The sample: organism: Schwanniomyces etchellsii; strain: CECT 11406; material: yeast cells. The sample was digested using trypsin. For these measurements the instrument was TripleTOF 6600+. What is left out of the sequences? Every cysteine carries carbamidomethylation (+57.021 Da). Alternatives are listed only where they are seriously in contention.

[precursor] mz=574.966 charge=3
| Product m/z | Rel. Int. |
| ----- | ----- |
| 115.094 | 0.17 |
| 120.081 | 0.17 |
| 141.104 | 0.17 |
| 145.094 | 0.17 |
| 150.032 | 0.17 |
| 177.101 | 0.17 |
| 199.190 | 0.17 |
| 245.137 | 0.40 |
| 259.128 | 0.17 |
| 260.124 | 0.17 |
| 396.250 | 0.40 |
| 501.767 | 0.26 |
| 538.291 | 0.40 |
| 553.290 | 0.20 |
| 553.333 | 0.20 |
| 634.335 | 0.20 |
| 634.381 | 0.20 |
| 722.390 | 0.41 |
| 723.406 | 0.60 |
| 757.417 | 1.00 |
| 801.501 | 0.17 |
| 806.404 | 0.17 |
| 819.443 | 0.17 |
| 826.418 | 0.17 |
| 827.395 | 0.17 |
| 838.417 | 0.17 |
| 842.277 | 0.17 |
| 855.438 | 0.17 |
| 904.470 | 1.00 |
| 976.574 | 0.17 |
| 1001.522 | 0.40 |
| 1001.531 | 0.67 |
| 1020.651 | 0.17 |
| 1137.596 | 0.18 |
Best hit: FYLINAPFGFSTAFK
Reliability: 60%
Competing matches: something unlisted, 40%
Explained peaks:
553.290: y5
904.470: y8
1001.522: y9
722.390: b6
819.443: b7
634.335: b5-NH3
260.124: internal STA
120.081: immonium F